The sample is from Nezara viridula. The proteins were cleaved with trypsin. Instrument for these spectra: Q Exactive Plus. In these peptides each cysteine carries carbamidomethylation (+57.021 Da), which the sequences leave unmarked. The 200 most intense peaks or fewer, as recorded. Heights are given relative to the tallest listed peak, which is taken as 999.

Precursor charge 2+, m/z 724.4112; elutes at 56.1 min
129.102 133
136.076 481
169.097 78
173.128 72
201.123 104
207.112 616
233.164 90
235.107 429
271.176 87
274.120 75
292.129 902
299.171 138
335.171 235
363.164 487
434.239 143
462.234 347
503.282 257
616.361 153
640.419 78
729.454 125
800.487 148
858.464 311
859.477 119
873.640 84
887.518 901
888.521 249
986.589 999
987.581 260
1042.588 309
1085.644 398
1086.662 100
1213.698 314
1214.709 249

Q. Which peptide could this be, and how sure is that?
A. {"YAGAVVSAIINELK": "99%"}

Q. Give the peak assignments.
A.
y(9)+ 986.59
b(3)+ 292.13
y(8)+ 887.52
a(2)+ 207.11
b(4)+ 363.16
immonium Y 136.08
b(2)+ 235.11
y(10)+ 1085.64
b(5)+ 462.23
y(12)+ 1213.70
y(4)+ 503.28
y(8)+ isotope 888.52
y(12)+ isotope 1214.71
a(4)+ 335.17
y(5)+ 616.36
y(7)+ 800.49
a(5)+ 434.24
AGAV internal 299.17
y(1)-H2O+ 129.10
y(6)+ 729.45
b(3)-H2O+ 274.12